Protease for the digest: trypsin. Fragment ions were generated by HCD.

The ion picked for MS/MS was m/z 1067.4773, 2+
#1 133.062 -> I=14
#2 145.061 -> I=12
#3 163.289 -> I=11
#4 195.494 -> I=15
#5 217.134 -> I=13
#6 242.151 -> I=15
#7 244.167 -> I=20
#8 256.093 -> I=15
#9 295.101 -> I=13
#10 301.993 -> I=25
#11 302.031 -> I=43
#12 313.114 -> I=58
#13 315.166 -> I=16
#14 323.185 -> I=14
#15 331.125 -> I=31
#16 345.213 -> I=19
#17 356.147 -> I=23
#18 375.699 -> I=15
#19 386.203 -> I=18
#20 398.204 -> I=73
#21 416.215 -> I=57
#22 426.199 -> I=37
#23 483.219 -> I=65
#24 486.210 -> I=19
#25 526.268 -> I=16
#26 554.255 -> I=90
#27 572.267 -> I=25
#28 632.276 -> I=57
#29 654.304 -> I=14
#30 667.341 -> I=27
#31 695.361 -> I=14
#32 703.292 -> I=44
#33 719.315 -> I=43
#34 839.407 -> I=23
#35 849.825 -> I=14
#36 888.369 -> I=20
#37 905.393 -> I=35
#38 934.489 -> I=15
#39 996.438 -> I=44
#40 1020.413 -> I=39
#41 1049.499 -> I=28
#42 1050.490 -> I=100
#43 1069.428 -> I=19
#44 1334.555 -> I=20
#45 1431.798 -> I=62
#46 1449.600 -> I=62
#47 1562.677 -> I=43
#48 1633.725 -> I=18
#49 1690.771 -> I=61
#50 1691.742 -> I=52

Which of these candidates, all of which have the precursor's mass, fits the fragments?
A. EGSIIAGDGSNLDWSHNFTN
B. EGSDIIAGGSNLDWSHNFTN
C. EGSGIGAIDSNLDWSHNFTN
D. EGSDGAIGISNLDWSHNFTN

C
Matched fragment ions of the b and y series: 6 for A, 6 for B, 12 for C and 6 for D.

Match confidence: 99%
Ion assignments: 133.062 y1; 632.276 y5; 719.315 y6; 905.393 y7; 1020.413 y8; 1334.555 y11; 1449.600 y12; 1562.677 y13; 1633.725 y14; 1690.771 y15; 331.125 b4; 572.267 b7; 888.369 y7-NH3; 256.093 b3-H2O; 313.114 b4-H2O; 426.199 b5-H2O; 483.219 b6-H2O; 554.255 b7-H2O; 667.341 b8-H2O; 145.061 int(GS); 242.151 int(IGA); 315.166 int(SNL); 486.210 int(SHNF)